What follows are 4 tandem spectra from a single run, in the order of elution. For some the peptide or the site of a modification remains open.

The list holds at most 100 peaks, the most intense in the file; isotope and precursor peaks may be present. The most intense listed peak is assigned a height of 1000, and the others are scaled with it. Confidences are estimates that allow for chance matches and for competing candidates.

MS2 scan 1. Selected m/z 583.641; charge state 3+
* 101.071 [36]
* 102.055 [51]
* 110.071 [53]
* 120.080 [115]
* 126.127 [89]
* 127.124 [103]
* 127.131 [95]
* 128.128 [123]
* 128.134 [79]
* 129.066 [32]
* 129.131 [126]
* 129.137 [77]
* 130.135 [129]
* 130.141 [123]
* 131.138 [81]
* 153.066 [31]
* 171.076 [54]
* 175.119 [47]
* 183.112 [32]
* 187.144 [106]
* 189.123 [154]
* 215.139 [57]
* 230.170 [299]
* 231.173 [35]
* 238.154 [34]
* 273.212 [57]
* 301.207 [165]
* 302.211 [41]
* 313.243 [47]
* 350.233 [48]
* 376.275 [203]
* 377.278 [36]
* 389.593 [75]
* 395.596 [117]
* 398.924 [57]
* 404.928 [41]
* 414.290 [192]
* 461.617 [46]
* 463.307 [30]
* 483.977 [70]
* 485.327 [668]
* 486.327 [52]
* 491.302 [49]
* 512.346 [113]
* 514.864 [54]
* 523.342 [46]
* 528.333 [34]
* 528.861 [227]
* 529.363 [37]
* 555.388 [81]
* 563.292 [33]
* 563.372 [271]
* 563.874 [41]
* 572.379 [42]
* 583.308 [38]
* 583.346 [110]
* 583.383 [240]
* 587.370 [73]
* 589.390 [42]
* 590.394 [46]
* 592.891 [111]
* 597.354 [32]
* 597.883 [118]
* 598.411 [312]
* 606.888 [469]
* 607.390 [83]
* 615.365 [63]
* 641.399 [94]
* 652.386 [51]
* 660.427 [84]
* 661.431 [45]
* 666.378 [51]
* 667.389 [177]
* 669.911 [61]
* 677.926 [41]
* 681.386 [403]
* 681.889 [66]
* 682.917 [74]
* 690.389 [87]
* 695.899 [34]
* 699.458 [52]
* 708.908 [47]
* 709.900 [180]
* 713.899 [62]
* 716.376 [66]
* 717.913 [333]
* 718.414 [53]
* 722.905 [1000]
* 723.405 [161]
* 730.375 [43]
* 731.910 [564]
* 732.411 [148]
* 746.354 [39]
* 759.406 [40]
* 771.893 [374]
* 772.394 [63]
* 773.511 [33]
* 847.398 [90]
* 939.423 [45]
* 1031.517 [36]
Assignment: [+229.1629]-ALAITK[+229.1629]S[+79.9663]SC[+45.9877]TIG
Confidence: tentative, 55%
Close rivals: [+229.1629]-ALAITK[+229.1629]SS[+79.9663]C[+45.9877]TIG - tentative, 45%
The site of the modification is ambiguous.
Fragment annotation (top candidate): 189.123 (y2), 301.207 (b1), 414.290 (b2), 485.327 (b3), 598.411 (b4), 699.458 (b5), 528.861 (b6^2+), 730.375 (b9^2+), 563.372 (b7-H3PO4^2+), 606.888 (b8-H3PO4^2+), 681.386 (b9-H3PO4^2+), 731.910 (b10-H3PO4^2+), 771.893 (b10-H2O^2+), 273.212 (a1), 187.144 (IT-CO internal), 215.139 (IT internal), 230.170 (cleaved tag), 126.127 (reporter), 127.124 (reporter), 127.131 (reporter), 128.128 (reporter), 128.134 (reporter), 129.131 (reporter), 129.137 (reporter), 130.135 (reporter), 130.141 (reporter), 131.138 (reporter), 231.173 (cleaved tag isotope), 302.211 (b1 isotope), 486.327 (b3 isotope), 529.363 (b6^2+ isotope), 563.874 (b7-H3PO4^2+ isotope), 607.390 (b8-H3PO4^2+ isotope), 681.889 (b9-H3PO4^2+ isotope), 732.411 (b10-H3PO4^2+ isotope), 772.394 (b10-H2O^2+ isotope)

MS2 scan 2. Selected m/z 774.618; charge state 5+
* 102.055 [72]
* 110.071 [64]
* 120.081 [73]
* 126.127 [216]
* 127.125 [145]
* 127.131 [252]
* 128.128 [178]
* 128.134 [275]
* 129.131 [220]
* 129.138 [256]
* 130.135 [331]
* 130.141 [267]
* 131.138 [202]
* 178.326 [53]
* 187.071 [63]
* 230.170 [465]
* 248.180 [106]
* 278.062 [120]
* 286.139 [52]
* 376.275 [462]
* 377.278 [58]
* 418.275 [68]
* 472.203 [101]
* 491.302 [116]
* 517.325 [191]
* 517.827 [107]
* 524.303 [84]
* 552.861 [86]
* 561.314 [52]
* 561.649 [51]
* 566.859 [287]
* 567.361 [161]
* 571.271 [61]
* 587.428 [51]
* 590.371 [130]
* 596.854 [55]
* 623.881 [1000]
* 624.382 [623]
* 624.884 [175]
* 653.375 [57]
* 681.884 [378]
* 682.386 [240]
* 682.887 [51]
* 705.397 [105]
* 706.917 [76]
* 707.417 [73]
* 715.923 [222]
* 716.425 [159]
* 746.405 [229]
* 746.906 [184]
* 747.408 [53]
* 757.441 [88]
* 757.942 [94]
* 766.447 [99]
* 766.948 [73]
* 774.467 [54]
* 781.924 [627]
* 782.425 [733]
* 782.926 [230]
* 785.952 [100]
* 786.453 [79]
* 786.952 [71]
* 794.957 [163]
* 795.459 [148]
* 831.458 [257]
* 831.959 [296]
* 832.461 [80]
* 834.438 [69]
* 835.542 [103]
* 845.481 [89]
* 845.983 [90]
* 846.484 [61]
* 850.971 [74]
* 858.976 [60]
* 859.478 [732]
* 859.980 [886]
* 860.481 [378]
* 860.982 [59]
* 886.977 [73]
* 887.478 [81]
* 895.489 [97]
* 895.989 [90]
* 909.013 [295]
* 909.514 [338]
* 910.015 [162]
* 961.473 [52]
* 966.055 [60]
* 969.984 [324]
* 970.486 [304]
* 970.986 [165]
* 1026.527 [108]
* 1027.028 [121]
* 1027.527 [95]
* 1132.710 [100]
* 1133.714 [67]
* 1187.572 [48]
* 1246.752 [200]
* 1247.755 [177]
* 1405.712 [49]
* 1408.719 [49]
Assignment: [+229.1629]-K[+229.1629]TFPTVNPSTGEVIC[+45.9877]QVAEGNK[+229.1629]EDVDK[+229.1629] at M+1
Confidence: firm, 99%
Close rivals: nothing close
Calculated monoisotopic mass: 3867.0570 Da
Fragment annotation: 376.275 (y1), 491.302 (y2), 590.371 (y3), 705.397 (y4), 834.438 (y5), 653.375 (y7^2+), 681.884 (y8^2+), 746.405 (y9^2+), 781.924 (y10^2+), 831.458 (y11^2+), 895.489 (y12^2+), 969.984 (y13^2+), 1026.527 (y14^2+), 587.428 (b1), 835.542 (b3), 418.275 (b3^2+), 517.325 (b5^2+), 1132.710 (b6), 566.859 (b6^2+), 1246.752 (b7), 623.881 (b7^2+), 715.923 (b9^2+), 766.447 (b10^2+), 794.957 (b11^2+), 859.478 (b12^2+), 909.013 (b13^2+), 886.977 (y12-NH3^2+), 961.473 (y13-NH3^2+), 706.917 (b9-H2O^2+), 757.441 (b10-H2O^2+), 785.952 (b11-H2O^2+), 850.971 (b12-NH3^2+), 187.071 (GE internal), 278.062 (C[+45.9877]Q internal), 286.139 (PST internal), 472.203 (PSTGE internal), 571.271 (PSTGEV internal), 102.055 (imm. E), 120.081 (imm. F), 230.170 (cleaved tag), 126.127 (reporter), 127.125 (reporter), 127.131 (reporter), 128.128 (reporter), 128.134 (reporter), 129.131 (reporter), 129.138 (reporter), 130.135 (reporter), 130.141 (reporter), 131.138 (reporter), 377.278 (y1 isotope), 517.827 (b5^2+ isotope), 567.361 (b6^2+ isotope), 624.382 (b7^2+ isotope), 624.884 (b7^2+ 2nd isotope), 682.386 (y8^2+ isotope), 682.887 (y8^2+ 2nd isotope), 707.417 (b9-H2O^2+ isotope), 716.425 (b9^2+ isotope), 746.906 (y9^2+ isotope), 747.408 (y9^2+ 2nd isotope), 757.942 (b10-H2O^2+ isotope), 766.948 (b10^2+ isotope), 782.425 (y10^2+ isotope), 782.926 (y10^2+ 2nd isotope), 786.453 (b11-H2O^2+ isotope), 786.952 (b11-H2O^2+ 2nd isotope), 795.459 (b11^2+ isotope), 831.959 (y11^2+ isotope), 832.461 (y11^2+ 2nd isotope), 859.980 (b12^2+ isotope), 860.481 (b12^2+ 2nd isotope), 860.982 (b12^2+ 3rd isotope), 887.478 (y12-NH3^2+ isotope), 895.989 (y12^2+ isotope), 909.514 (b13^2+ isotope), 910.015 (b13^2+ 2nd isotope), 970.486 (y13^2+ isotope), 970.986 (y13^2+ 2nd isotope), 1027.028 (y14^2+ isotope), 1027.527 (y14^2+ 2nd isotope), 1133.714 (b6 isotope), 1247.755 (b7 isotope)

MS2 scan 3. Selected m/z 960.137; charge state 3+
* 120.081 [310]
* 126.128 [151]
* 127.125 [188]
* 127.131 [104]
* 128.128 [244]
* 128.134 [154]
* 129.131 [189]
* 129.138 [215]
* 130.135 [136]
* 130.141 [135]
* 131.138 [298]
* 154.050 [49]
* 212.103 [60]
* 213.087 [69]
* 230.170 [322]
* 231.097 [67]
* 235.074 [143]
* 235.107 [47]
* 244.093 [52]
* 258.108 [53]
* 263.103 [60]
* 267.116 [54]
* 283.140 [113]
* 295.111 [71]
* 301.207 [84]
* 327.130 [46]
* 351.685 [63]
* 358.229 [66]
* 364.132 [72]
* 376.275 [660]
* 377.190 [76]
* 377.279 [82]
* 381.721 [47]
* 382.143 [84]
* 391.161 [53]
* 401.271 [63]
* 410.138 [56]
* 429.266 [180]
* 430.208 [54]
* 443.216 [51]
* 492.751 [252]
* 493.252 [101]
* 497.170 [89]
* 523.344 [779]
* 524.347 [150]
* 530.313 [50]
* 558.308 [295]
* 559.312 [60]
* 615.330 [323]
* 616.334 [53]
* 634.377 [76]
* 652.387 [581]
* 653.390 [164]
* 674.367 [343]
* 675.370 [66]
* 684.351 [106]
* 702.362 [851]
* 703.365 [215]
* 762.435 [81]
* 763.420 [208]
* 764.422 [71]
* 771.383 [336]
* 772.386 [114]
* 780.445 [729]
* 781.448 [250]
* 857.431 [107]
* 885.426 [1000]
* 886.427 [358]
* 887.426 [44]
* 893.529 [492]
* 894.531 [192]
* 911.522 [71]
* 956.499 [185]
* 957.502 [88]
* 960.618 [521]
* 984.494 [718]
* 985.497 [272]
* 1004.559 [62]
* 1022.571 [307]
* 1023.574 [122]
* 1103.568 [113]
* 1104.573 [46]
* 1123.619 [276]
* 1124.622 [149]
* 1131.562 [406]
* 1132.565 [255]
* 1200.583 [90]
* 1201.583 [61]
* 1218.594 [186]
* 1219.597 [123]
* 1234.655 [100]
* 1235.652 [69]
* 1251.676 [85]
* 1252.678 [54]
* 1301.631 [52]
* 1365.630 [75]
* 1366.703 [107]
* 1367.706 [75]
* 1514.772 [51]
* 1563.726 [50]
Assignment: [+229.1629]-AGAEGSSNVFSM[+15.9949]FDQTQ[-17.0265]IQEFK[+229.1629]
Confidence: fair, 65%
Close rivals: [+229.1629]-AGAEGSSNVFSM[+15.9949]FDQ[-17.0265]TQIQEFK[+229.1629] - speculative, 10%
The site of the modification is ambiguous.
Fragment annotation (top candidate): 376.275 (y1), 523.344 (y2), 652.387 (y3), 780.445 (y4), 893.529 (y5), 1004.559 (y6), 301.207 (b1), 358.229 (b2), 429.266 (b3), 558.308 (b4), 615.330 (b5), 702.362 (b6), 634.377 (y3-H2O), 762.435 (y4-H2O), 763.420 (y4-NH3), 381.721 (y4-H2O^2+), 684.351 (b6-H2O), 771.383 (b7-H2O), 885.426 (b8-H2O), 984.494 (b9-H2O), 1131.562 (b10-H2O), 1218.594 (b11-H2O), 1365.630 (b12-H2O), 401.271 (a3), 530.313 (a4), 674.367 (a6), 213.087 (TQ[-17.0265] internal), 235.074 (SM[+15.9949] internal), 235.107 (FS internal), 244.093 (DQ internal), 258.108 (QE internal), 263.103 (FD internal), 267.116 (M[+15.9949]F-CO internal), 295.111 (M[+15.9949]F internal), 364.132 (FSM[+15.9949]-H2O internal), 382.143 (FSM[+15.9949] internal), 391.161 (FDQ internal), 410.138 (M[+15.9949]FD internal), 497.170 (SM[+15.9949]FD internal), 120.081 (imm. F), 230.170 (cleaved tag), 126.128 (reporter), 127.125 (reporter), 127.131 (reporter), 128.128 (reporter), 128.134 (reporter), 129.131 (reporter), 129.138 (reporter), 130.135 (reporter), 130.141 (reporter), 131.138 (reporter), 377.279 (y1 isotope), 524.347 (y2 isotope), 559.312 (b4 isotope), 616.334 (b5 isotope), 653.390 (y3 isotope), 675.370 (a6 isotope), 703.365 (b6 isotope), 764.422 (y4-NH3 isotope), 772.386 (b7-H2O isotope), 781.448 (y4 isotope), 886.427 (b8-H2O isotope), 887.426 (b8-H2O 2nd isotope), 894.531 (y5 isotope), 985.497 (b9-H2O isotope), 1132.565 (b10-H2O isotope), 1219.597 (b11-H2O isotope)

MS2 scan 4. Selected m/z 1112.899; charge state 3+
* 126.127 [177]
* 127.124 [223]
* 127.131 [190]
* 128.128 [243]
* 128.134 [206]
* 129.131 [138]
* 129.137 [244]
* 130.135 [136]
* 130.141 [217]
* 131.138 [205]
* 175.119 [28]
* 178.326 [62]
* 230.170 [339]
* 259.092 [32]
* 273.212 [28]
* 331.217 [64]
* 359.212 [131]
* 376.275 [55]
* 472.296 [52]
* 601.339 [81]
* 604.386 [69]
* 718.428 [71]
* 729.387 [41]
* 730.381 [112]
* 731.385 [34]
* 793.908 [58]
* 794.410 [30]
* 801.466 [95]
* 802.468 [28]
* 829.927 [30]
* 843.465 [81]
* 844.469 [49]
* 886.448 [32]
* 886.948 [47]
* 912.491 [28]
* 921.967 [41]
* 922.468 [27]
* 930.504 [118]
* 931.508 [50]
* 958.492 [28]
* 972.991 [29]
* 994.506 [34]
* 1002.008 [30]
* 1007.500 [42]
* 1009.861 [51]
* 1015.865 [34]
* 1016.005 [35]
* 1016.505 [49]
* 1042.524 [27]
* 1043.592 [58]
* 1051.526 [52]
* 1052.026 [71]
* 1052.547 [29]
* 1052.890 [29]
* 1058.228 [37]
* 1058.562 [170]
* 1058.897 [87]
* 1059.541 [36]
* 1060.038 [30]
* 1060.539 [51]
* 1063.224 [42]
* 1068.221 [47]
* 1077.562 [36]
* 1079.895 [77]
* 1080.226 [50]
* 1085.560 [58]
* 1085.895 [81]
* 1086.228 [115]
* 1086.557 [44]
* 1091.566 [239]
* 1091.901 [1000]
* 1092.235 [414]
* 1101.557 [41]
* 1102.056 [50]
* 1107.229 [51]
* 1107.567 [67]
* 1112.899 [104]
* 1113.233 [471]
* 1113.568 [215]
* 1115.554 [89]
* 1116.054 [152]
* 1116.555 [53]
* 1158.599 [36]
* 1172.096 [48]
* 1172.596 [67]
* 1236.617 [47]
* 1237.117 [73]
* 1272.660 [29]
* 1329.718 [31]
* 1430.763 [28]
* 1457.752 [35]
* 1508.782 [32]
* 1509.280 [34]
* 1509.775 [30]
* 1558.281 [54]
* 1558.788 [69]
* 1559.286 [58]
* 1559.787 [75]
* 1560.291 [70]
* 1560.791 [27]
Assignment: [+229.1629]-ELEEISERLEEAGGATSAQIEM[+15.9949]NK[+100.0160]K[+229.1629]
Confidence: good, 90%
Close rivals: nothing close
Calculated monoisotopic mass: 3335.6808 Da
Fragment annotation: 376.275 (y1), 604.386 (y2), 718.428 (y3), 994.506 (y5), 359.212 (b1), 472.296 (b2), 601.339 (b3), 730.381 (b4), 843.465 (b5), 930.504 (b6), 1059.541 (b7), 729.387 (b10^2+), 793.908 (b11^2+), 886.448 (b14^2+), 921.967 (b15^2+), 1016.005 (b17^2+), 1051.526 (b18^2+), 1115.554 (b19^2+), 1172.096 (b20^2+), 1236.617 (b21^2+), 801.466 (y4-CH4SO), 1043.592 (y6-CH4SO), 1329.718 (y9-CH4SO), 1430.763 (y10-CH4SO), 912.491 (b6-H2O), 1007.500 (b17-NH3^2+), 1042.524 (b18-H2O^2+), 331.217 (a1), 1091.566 (precursor-CH4SO^3+), 1107.229 (precursor-NH3^3+), 1112.899 (precursor^3+), 230.170 (cleaved tag), 126.127 (reporter), 127.124 (reporter), 127.131 (reporter), 128.128 (reporter), 128.134 (reporter), 129.131 (reporter), 129.137 (reporter), 130.135 (reporter), 130.141 (reporter), 131.138 (reporter), 731.385 (b4 isotope), 794.410 (b11^2+ isotope), 802.468 (y4-CH4SO isotope), 844.469 (b5 isotope), 886.948 (b14^2+ isotope), 922.468 (b15^2+ isotope), 931.508 (b6 isotope), 1016.505 (b17^2+ isotope), 1052.026 (b18^2+ isotope), 1107.567 (precursor-NH3^3+ isotope), 1116.054 (b19^2+ isotope), 1116.555 (b19^2+ 2nd isotope), 1172.596 (b20^2+ isotope), 1237.117 (b21^2+ isotope)

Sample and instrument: The sample derives from Mus musculus. Experimental condition: strain: C57BL/6J; material: quadriceps muscle; extract: TiO2 phosphopeptide enrichment (acetyl-lysine flow-through); sex: female; mixed groups: young, aged, aged + Corylin, pooled reference. Proteolysis: trypsin. Spectra from Orbitrap Fusion Lumos.